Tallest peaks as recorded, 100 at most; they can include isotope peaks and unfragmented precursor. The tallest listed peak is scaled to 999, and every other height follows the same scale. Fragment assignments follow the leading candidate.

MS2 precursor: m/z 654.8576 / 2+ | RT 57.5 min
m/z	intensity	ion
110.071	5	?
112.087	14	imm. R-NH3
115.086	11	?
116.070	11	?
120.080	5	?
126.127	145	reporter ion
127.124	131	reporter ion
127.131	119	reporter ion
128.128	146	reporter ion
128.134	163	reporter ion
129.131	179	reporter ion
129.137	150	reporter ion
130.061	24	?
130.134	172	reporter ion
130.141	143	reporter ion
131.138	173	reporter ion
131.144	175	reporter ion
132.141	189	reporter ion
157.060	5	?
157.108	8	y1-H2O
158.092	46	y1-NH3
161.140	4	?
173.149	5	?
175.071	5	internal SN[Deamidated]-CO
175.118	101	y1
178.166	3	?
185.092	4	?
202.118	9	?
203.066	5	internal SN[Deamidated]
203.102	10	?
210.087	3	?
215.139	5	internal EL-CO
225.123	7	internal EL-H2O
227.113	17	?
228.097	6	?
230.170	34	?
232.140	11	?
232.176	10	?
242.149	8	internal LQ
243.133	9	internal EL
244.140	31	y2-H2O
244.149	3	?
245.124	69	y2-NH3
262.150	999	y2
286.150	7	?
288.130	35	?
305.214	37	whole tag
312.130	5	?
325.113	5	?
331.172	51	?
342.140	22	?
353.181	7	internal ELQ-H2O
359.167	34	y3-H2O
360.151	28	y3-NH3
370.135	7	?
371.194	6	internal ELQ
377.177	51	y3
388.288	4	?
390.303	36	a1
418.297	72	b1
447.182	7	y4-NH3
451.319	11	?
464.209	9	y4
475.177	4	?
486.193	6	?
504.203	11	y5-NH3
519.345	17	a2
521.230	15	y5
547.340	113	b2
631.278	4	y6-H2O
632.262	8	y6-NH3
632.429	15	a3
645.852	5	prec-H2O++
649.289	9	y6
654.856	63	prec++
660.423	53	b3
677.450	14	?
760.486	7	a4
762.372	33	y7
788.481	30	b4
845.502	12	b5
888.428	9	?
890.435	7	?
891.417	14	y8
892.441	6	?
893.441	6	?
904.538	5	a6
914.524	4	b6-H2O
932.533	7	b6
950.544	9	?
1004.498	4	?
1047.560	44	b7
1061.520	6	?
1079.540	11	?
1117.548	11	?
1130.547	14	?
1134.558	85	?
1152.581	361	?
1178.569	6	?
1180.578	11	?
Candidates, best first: {"[TMTpro]-LELQGSN[Deamidated]SR": 0.99}
Molecular formula: C48[13C]7H94N14[15N]2O20
Calculated mass: 1307.7006 Da
Mass error: +0.0 ppm
Share of listed intensity explained: 81%
Bond coverage: 8 of 8
From protein: Nucleolin (Ncl, P09405)
Protein's organism: Mus musculus
Neutral mass: 1307.701 Da
Order not fixed by the main ion series: none

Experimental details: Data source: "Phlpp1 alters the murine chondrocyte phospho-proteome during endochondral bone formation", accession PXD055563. Organism(s): Mus musculus. Recorded for this sample: material: chondrocytes; extract: total protein (unenriched); fraction: 10. Peptides were generated by digestion with trypsin. The mass spectrometer was Orbitrap Fusion Lumos.